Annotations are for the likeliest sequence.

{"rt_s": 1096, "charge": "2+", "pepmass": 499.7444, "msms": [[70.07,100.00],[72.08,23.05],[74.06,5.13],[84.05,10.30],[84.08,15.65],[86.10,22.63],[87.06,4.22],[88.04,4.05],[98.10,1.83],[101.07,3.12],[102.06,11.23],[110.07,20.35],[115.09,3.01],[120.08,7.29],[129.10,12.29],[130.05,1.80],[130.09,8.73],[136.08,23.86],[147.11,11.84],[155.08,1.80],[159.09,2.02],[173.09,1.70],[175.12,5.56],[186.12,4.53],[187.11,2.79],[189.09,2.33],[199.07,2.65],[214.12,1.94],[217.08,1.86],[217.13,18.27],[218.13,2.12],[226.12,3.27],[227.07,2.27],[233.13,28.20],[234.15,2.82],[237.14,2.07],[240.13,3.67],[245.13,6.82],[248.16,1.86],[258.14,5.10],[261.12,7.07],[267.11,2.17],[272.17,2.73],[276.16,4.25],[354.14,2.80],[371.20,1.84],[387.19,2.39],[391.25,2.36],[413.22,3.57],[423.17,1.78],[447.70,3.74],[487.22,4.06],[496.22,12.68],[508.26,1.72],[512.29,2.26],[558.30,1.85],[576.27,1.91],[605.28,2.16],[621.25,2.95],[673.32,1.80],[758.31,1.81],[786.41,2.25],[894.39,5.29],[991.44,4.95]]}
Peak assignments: 147.11: y_1 +K, 276.16: y_2 +E, 413.22: y_3 +H, 512.29: y_4 +V, 129.10: y_1-18, 130.09: y_1-17, 258.14: y_2-18, 227.07: b_2-18, 102.06: a_1, 217.08: a_2, 72.08: imm. V, 84.05: imm. E-18, 84.08: imm. K-17, 86.10: imm. L/I, 88.04: imm. D, 110.07: imm. H
Best hit: EDELVHEK
Confidence: 0.70
Competing matches: none of these (0.30)

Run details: Proteolysis: trypsin. Frag. method: HCD.